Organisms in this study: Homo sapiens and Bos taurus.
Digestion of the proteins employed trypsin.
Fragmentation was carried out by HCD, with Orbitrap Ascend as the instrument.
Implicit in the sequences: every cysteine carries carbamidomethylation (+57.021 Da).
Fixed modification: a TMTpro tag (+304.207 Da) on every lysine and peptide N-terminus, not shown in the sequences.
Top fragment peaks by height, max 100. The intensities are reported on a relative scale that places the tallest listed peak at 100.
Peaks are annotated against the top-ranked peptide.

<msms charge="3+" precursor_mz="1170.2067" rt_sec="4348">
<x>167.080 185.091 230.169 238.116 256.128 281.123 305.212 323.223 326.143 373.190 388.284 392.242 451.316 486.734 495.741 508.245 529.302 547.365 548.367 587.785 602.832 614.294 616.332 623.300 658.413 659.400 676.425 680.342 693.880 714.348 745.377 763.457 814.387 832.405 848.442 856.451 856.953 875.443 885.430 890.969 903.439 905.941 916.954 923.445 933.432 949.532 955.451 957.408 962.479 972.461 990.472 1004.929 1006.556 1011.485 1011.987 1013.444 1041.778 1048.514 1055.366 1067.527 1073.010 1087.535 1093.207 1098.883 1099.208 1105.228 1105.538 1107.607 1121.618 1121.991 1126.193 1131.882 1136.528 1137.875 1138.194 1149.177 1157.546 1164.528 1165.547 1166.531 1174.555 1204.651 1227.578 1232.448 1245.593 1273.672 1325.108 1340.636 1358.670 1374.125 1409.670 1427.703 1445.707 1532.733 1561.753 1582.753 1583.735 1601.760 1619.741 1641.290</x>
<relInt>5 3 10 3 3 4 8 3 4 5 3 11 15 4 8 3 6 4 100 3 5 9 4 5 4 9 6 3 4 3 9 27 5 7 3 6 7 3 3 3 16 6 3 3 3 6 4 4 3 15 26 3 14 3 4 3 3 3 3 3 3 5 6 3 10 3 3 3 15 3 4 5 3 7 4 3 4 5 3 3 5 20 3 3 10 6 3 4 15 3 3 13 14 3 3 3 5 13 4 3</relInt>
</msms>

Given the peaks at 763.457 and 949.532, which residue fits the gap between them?
For a gap of 186.075, the match is tryptophan (W), with residue mass 186.079.

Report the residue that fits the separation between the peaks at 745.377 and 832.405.
Taking the difference yields 87.028, in agreement with serine (S), residue mass 87.032.

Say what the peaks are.
- 167.080: int. SP-H2O
- 185.091: int. SP
- 238.116: int. ASP-H2O
- 256.128: int. ASP
- 305.212: tag ion
- 326.143: int. PNN
- 373.190: b4²⁺
- 392.242: b1
- 451.316: y1
- 486.734: b7-H2O²⁺
- 495.741: b7²⁺
- 529.302: b2
- 548.367: y2
- 587.785: b9²⁺
- 602.832: y8²⁺
- 614.294: b10-H2O²⁺
- 616.332: b3
- 623.300: b10²⁺
- 658.413: y3-H2O
- 659.400: y3-NH3
- 676.425: y3
- 693.880: y10-H3PO4²⁺
- 714.348: b12-H2O²⁺
- 745.377: b4
- 763.457: y4
- 814.387: b5-H2O
- 832.405: b5
- 856.451: y13-H3PO4²⁺
- 856.953: y13-H3PO4²⁺ 13C
- 875.443: a6
- 885.430: b6-H2O
- 903.439: b6
- 949.532: y5
- 962.479: a7
- 972.461: b7-H2O
- 990.472: b7
- 1006.556: y6
- 1107.607: y7
- 1164.528: prec-NH3³⁺
- 1174.555: b9
- 1204.651: y8
- 1227.578: b10-H2O
- 1245.593: b10
- 1273.672: y9-H3PO4
- 1358.670: b11
- 1427.703: b12-H2O
- 1445.707: b12
- 1532.733: b13
- 1601.760: b14-H3PO4

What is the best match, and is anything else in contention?
SHSESASPSALSSS[+79.9663]PNNLS[+79.9663]PTGWSQPK
Match confidence: strong

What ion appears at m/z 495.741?
Peak m/z 495.741 -> b7²⁺: the first 7 residues (SHSESAS), charge 2+.

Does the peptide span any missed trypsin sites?
No missed sites.